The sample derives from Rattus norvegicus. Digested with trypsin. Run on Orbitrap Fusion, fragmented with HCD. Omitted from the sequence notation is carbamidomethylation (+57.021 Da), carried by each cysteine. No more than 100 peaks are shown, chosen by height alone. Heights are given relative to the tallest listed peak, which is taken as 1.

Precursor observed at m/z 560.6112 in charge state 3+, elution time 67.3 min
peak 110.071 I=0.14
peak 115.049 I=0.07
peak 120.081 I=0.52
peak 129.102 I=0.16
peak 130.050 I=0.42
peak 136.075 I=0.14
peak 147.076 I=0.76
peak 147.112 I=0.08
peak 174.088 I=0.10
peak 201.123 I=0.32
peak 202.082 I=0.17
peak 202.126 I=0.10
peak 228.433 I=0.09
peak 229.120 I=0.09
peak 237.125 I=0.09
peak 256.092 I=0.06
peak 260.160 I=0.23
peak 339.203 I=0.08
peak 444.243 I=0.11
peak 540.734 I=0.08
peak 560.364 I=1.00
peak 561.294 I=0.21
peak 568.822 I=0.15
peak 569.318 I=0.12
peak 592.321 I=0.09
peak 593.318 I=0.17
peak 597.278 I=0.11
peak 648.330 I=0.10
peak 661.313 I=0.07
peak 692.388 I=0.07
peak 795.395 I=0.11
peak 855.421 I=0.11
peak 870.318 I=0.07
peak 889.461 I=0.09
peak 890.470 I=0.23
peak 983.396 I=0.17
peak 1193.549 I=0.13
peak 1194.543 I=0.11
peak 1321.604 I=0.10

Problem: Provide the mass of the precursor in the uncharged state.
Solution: Take the m/z, subtract 1.00728, multiply what remains by 3, and you get 1678.812 Da.

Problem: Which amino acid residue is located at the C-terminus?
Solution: Glutamine, i.e. Q.

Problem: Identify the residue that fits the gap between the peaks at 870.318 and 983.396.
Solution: It works out to 113.078, which fits leucine or isoleucine (L/I) (residue mass 113.084).

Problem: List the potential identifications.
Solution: NSASEEDHLPLQVLQ, 99%

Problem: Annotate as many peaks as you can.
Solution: 147.076 is y(1) | 130.050 is y(1)-NH3 | 260.160 is y(2) | 202.082 is b(2) | 983.396 is b(9) | 110.071 is immonium H | 1193.549 is b(11) | 597.278 is b(11)++ | 1194.543 is b(11) iso1 | 174.088 is a(2) | 1321.604 is b(12) | 339.203 is PLQ internal | 540.734 is b(10)++ | 870.318 is b(8) | 661.313 is b(12)++ | 256.092 is b(3)-NH3

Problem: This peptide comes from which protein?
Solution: Transient receptor potential cation channel subfamily V member 2 (Trpv2, Q9WUD2), residues 745 to 759.

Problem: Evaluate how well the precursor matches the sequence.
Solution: theoretical_mz=560.6127; error=-2.7 ppm.

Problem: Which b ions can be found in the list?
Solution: b2, b8, b9, b10, b11 and b12.